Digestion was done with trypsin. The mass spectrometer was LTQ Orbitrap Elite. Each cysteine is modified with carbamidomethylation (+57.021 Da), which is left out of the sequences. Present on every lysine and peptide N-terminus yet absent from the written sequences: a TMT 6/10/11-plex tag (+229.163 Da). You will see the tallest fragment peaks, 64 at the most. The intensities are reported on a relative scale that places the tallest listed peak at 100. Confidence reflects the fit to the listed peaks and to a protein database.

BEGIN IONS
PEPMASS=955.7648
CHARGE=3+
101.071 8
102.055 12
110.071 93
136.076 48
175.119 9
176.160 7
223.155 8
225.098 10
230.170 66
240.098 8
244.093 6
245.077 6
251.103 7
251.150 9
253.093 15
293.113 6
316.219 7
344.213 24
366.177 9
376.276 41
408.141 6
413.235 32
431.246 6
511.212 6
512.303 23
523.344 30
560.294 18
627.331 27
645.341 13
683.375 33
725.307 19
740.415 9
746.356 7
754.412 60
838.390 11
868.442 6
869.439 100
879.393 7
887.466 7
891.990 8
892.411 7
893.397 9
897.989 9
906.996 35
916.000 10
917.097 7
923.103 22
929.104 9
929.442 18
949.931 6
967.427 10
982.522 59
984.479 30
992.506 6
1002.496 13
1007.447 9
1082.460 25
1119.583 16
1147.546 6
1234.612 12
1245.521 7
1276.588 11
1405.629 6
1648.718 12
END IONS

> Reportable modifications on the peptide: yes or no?
Yes, it carries phosphorylation on S2.

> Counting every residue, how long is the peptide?
Number of residues: 19.

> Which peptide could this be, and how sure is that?
NS[Phospho]VDLEDYEEQDHLDACFK
Posterior probability: 99%
Next best: none

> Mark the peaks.
* 869.439 = y5+
* 110.071 = imm(H)
* 230.170 = whole tag
* 754.412 = y4+
* 982.522 = y6+
* 136.076 = imm(Y)
* 376.276 = y1+
* 683.375 = y3+
* 413.235 = b2-H3PO4+
* 984.479 = b7-H3PO4+
* 523.344 = y2+
* 627.331 = b4-H3PO4+
* 1082.460 = b7+
* 344.213 = b1+
* 512.303 = b3-H3PO4+
* 923.103 = precursor-H3PO4+++
* 725.307 = b4+
* 560.294 = y7++
* 1119.583 = y7+
* 253.093 = internal DH
* 1648.718 = b12-H3PO4+
* 1234.612 = y8+
* 102.055 = imm(E)
* 838.390 = b5+
* 1276.588 = b9-H3PO4+
* 225.098 = internal DH-CO
* 967.427 = b6+
* 366.177 = internal DHL
* 251.150 = internal HL
* 893.397 = b13-H3PO4++
* 740.415 = b5-H3PO4+
* 1007.447 = b15-H3PO4++
* 101.071 = imm(Q)
* 223.155 = internal HL-CO
* 892.411 = y12++
* 316.219 = a1+
* 1245.521 = b8+
* 746.356 = y10++
* 1405.629 = b10-H3PO4+
* 1147.546 = b8-H3PO4+
* 511.212 = b2+
* 245.077 = internal ED
* 408.141 = internal EDY
* 244.093 = internal QD
* 293.113 = internal YE
* 949.931 = y13++